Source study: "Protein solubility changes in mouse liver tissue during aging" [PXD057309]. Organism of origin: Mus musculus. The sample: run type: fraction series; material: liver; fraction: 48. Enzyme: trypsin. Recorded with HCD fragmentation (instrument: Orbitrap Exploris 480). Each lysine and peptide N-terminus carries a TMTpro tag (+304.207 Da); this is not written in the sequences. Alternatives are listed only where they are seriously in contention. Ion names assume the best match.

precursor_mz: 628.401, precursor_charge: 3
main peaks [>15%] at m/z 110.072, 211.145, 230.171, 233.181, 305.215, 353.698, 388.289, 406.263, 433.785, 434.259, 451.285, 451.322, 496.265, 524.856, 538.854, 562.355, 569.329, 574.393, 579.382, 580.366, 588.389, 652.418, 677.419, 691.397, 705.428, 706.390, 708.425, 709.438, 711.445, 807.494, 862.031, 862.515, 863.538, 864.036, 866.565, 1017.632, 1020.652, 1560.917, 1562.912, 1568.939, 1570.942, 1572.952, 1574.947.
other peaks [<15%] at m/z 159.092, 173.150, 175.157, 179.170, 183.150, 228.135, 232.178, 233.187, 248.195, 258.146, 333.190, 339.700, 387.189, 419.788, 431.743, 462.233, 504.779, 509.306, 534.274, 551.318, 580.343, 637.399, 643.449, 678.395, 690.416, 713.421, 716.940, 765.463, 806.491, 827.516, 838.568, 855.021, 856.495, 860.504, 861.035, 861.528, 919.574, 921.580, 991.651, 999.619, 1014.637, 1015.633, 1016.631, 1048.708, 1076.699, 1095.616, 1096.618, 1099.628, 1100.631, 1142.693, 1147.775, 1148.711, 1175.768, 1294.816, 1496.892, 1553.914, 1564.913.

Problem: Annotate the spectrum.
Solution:
y(1): 451.322
intact tag: 305.215
y(6): 1017.632
b(1): 434.259
y(3): 708.425
b(4)++: 538.854
y(4): 807.494
y(2): 580.366
a(1): 406.263
b(2)++: 433.785
y(2)-H2O: 562.355
b(6)++: 652.418
y(3)-NH3: 691.397
b(2): 866.565
b(5)-H2O++: 579.382
b(5)++: 588.389
y(3)-H2O: 690.416
a(2): 838.568
b(4): 1076.699
a(4): 1048.708
b(7)++: 716.940
internal KPL: 643.449
y(6)-H2O: 999.619
a(5): 1147.775
b(5): 1175.768

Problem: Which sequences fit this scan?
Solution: EKPLVQEK
Conf.: 0.99

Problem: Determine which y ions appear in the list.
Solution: y1, y2, y3, y4 and y6.

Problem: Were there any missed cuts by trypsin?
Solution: No missed sites.